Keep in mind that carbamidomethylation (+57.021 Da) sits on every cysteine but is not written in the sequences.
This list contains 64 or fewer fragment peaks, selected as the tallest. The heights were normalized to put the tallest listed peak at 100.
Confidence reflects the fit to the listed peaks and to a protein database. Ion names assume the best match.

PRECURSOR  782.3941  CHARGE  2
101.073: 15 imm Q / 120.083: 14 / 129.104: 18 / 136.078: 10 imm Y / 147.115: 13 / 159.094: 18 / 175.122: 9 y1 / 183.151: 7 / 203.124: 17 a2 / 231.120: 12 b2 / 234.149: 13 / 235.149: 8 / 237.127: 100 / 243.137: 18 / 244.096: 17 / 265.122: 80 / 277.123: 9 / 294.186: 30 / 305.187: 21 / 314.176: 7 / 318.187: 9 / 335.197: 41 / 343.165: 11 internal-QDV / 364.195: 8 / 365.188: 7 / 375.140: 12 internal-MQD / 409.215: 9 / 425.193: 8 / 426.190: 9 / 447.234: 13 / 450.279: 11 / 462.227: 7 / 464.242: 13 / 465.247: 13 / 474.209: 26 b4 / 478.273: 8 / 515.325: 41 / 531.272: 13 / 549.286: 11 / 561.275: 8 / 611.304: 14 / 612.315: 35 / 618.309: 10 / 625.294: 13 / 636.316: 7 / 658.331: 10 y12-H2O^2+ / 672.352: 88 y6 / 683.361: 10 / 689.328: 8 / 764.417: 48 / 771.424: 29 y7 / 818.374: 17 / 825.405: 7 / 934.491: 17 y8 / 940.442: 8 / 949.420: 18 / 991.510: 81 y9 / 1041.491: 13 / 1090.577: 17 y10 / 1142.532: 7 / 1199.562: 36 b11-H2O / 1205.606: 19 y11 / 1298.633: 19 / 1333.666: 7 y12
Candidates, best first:
1. VMQDVGYVPNNTAR [99%]
Modified residues: none
Precursor mass error: +14.4 ppm
Bond coverage: 8 of 13
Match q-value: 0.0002
Observed mass: 1562.774 Da
Further peaks fit a co-eluting peptide: TYVGTTDTVYEADK [z=2] - y1 (147.115) | b2 (265.122) | b3 (364.195) | y4 (462.227) | y5 (625.294) | y8 (940.442) | y9 (1041.491) | y10 (1142.532) | y12 (1298.633)

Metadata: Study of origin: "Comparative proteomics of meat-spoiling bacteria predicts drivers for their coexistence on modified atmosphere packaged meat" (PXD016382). Experimental condition: material: bacterial cells; medium: meat simulation medium; time: exponential growth phase. Cleaved with trypsin. Instrument and fragmentation method: Q Exactive HF-X, HCD.